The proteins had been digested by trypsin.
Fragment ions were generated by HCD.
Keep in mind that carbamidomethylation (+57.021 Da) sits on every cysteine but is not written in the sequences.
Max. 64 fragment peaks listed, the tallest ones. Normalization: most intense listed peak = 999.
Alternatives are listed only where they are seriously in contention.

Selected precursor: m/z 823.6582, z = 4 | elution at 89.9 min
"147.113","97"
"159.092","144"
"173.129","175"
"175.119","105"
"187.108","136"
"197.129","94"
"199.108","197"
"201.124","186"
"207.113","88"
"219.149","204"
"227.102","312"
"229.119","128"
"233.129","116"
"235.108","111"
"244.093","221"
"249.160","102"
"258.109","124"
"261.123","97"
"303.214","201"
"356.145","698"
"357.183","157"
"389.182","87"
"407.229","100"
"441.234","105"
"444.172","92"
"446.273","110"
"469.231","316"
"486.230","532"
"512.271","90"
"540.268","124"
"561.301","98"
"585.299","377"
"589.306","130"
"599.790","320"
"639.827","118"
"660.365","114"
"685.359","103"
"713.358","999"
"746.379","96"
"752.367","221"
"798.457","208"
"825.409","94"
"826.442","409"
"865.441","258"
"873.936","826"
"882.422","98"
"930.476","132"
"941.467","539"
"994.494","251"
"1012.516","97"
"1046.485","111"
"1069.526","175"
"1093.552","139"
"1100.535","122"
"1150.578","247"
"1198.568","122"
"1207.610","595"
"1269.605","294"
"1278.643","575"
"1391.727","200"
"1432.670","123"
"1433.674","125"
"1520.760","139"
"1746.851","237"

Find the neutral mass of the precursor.
Take the m/z, subtract 1.00728, multiply what remains by 4, and you get 3290.604 Da.

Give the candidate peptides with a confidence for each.
RDVDVQIDQEAYLPEEIAGGVEIYNGDRK
Probability: 99%

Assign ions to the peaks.
147.113,y(1)+
303.214,y(2)+
159.092,y(4)+++
589.306,y(5)+
752.367,y(6)+
994.494,y(8)+
1150.578,y(10)+
1207.610,y(11)+
1278.643,y(12)+
639.827,y(12)++
1391.727,y(13)+
1520.760,y(14)+
825.409,y(15)++
1746.851,y(16)+
873.936,y(16)++
930.476,y(17)++
486.230,b(4)+
585.299,b(5)+
713.358,b(6)+
357.183,b(6)++
826.442,b(7)+
941.467,b(8)+
1069.526,b(9)+
1198.568,b(10)+
599.790,b(10)++
1269.605,b(11)+
1432.670,b(12)+
235.108,b(4)-NH3++
685.359,a(6)+
199.108,int. PE-CO
201.124,int. ID-CO
227.102,int. PE
229.119,int. ID
244.093,int. DQ
258.109,int. QE
356.145,int. PEE
444.172,int. DQEA
469.231,int. LPEE
540.268,int. PEEIA
1433.674,b(12)+ 13C

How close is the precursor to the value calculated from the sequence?
The error is -0.6 ppm relative to the theoretical m/z of 823.6587.

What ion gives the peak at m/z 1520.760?
The signal at m/z 1520.760 corresponds to y(14)+, namely the last 14 residues (EIAGGVEIYNGDRK), charge 1+.

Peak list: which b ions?
b4, b5, b6, b7, b8, b9, b10, b11 and b12.

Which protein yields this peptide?
ATPase H+ transporting V1 subunit E1 (ATP6V1E1, A0A9L0T6P7), residues 161 to 189.